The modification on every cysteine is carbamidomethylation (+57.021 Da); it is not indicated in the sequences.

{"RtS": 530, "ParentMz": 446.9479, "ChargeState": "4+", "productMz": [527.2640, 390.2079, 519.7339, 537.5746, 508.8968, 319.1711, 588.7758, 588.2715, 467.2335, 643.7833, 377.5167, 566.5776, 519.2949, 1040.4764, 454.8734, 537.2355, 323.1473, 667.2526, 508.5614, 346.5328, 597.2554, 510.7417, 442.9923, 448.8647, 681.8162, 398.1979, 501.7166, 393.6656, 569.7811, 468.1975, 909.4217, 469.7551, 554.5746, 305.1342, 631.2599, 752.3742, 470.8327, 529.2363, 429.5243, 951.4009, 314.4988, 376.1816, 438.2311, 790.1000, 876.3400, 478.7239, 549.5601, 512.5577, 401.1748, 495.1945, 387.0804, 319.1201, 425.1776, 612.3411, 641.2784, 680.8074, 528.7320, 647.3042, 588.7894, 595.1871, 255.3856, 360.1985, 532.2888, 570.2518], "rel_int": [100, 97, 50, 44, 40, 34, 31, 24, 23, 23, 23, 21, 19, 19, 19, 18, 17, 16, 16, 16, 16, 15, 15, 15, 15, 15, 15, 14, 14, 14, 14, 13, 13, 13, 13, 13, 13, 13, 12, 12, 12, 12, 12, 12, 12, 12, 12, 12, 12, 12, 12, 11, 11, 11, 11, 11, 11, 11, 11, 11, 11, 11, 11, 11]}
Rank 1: SSSYGQHESASHHASGR
Match confidence: high
Runners-up: none found
PTMs: none
Formula: C71H105N27O28
Matched intensity: 45%
Backbone bonds with an ion: 11 of 16
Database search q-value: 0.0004
Organism: Homo sapiens
Neutral mass: 1783.762 Da
Order taken from the database: G5-Q6, S9-A10, S11-H12, S15-R17
Marked peaks: y3 +SGR 319.1711 | y4 +A 390.2079 | y5 +H 527.2640 | y7^2 +SH 376.1816 | y9 +SA 909.4217 | y10^2 +E 519.7339 | y11^2 +H 588.2715 | y13^2 +GQ 680.8074 | y14^3 +Y 508.5614 | y15^3 +S 537.5746 | y16^3 +S 566.5776 | b8 876.3400 | y6-17 647.3042 | y10-18^2 510.7417 | y12-17^2 643.7833 | internal GQH 323.1473 | internal HESA 425.1776 | y11^2 iso1 588.7758

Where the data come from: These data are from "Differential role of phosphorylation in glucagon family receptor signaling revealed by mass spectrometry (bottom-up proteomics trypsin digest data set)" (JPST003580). The biological material was derived from Homo sapiens. Experimental condition: strain: FreeStyle 293-F; material: cells; treatment: glucagon (1-29); dose: 1 µM; time: 10 min. The digestion used trypsin.